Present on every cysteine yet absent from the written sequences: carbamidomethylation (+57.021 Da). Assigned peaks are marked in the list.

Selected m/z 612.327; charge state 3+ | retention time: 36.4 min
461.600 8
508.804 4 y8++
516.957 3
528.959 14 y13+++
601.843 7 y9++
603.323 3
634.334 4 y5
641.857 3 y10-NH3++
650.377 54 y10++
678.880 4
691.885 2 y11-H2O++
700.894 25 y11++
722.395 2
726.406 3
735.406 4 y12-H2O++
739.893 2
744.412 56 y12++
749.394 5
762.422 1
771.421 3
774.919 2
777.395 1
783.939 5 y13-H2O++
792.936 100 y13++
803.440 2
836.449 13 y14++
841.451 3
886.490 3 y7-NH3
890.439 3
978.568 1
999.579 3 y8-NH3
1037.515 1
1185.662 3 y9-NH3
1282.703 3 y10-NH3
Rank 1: YSPSTPWIIRPFQSR
Chance of being right: 99%
Mods: none | Calculated mass: 1833.9526 Da | Matched intensity: 86% | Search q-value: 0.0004 | Organism: Arabidopsis thaliana

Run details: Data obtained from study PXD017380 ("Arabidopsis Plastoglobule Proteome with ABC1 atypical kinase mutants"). The specimen is from Arabidopsis thaliana. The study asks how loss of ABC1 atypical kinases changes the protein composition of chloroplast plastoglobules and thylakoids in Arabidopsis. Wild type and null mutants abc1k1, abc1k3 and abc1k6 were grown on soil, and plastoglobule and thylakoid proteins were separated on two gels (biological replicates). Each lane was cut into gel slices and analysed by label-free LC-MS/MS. Experimental condition: strain: Col-0; time: 2.5 weeks growth; medium: soil, 16 hour photoperiod. Digestion enzyme: trypsin. For these measurements the instrument was Q Exactive.